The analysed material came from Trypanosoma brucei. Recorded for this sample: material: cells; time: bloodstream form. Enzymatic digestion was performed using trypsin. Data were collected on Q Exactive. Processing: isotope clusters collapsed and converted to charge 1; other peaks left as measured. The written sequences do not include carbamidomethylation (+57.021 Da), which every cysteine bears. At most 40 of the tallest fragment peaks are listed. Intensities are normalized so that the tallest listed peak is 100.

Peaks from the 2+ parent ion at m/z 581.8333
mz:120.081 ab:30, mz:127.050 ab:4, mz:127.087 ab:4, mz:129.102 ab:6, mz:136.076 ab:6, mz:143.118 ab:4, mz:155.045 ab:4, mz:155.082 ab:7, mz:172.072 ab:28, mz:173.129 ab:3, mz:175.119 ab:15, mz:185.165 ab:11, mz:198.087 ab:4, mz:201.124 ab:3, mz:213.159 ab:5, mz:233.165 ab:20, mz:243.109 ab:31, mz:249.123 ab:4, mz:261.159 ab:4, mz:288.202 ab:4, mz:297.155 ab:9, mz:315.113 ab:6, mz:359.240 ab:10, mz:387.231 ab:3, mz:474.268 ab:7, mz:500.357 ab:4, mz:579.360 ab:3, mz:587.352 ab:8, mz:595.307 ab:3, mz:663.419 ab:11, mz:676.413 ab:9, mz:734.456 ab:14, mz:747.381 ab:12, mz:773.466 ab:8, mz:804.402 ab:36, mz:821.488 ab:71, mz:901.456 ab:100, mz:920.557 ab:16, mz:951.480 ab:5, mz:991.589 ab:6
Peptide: GNAVSAYLVLR 99%
Mods: none | Molecular formula: C52H87N15O15 | Calculated monoisotopic mass: 1161.6506 Da | Source protein: Argonaute-like protein (Tb10.406.0020, Q389P5) | Position in protein: 736-746
Assignments:
mz:120.081 ab:30 "none", mz:127.050 ab:4 "none", mz:127.087 ab:4 "none", mz:129.102 ab:6 "none", mz:136.076 ab:6 "Y immonium", mz:143.118 ab:4 "none", mz:155.045 ab:4 "b2-NH3", mz:155.082 ab:7 "none", mz:172.072 ab:28 "b2", mz:173.129 ab:3 "none", mz:175.119 ab:15 "y1", mz:185.165 ab:11 "none", mz:198.087 ab:4 "none", mz:201.124 ab:3 "none", mz:213.159 ab:5 "none", mz:233.165 ab:20 "none", mz:243.109 ab:31 "b3", mz:249.123 ab:4 "none", mz:261.159 ab:4 "none", mz:288.202 ab:4 "y2", mz:297.155 ab:9 "none", mz:315.113 ab:6 "none", mz:359.240 ab:10 "none", mz:387.231 ab:3 "none", mz:474.268 ab:7 "none", mz:500.357 ab:4 "y4", mz:579.360 ab:3 "none", mz:587.352 ab:8 "none", mz:595.307 ab:3 "none", mz:663.419 ab:11 "y5", mz:676.413 ab:9 "none", mz:734.456 ab:14 "y6", mz:747.381 ab:12 "none", mz:773.466 ab:8 "none", mz:804.402 ab:36 "none", mz:821.488 ab:71 "y7", mz:901.456 ab:100 "none", mz:920.557 ab:16 "y8", mz:951.480 ab:5 "none", mz:991.589 ab:6 "y9"